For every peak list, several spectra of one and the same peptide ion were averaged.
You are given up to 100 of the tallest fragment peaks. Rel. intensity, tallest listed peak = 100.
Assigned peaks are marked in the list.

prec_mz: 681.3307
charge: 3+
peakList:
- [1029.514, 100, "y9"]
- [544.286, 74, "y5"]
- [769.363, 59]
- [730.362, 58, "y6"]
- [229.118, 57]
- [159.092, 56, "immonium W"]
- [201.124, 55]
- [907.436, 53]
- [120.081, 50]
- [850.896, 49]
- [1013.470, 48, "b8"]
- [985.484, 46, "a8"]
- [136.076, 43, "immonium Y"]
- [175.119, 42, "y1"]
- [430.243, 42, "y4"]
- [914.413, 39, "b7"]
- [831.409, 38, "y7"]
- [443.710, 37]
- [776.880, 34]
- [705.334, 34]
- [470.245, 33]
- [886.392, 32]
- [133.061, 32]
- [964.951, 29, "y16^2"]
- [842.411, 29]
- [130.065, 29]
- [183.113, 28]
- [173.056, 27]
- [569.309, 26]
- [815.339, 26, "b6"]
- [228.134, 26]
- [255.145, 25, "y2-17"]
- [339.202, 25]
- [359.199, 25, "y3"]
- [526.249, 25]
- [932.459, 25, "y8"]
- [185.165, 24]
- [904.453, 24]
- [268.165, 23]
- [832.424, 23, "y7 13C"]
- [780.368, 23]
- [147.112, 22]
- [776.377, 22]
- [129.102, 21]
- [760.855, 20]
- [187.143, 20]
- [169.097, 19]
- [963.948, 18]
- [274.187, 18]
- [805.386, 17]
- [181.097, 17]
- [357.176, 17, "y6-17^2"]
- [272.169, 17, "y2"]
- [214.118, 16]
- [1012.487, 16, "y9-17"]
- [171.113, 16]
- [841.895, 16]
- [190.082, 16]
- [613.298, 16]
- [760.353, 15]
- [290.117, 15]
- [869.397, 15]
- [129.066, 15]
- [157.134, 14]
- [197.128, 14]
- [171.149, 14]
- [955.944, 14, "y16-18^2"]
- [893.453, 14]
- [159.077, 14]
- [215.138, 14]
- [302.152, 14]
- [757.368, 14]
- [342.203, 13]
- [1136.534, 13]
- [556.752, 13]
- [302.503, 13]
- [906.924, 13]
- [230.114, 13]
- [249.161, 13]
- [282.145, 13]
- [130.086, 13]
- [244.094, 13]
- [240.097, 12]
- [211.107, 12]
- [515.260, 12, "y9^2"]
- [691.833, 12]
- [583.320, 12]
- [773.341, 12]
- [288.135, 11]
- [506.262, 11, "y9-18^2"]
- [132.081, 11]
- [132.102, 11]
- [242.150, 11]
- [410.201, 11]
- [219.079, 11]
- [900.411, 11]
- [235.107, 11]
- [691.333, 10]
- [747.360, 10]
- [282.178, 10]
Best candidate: IDLYQC[+57.0215]VVPTTWNASPR with a sodium ion in place of a proton (+21.982 Da); the site is not settled
Certainty: confident, 99%

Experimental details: The sample was obtained from Escherichia coli. Tandem mass spectra were obtained by HCD.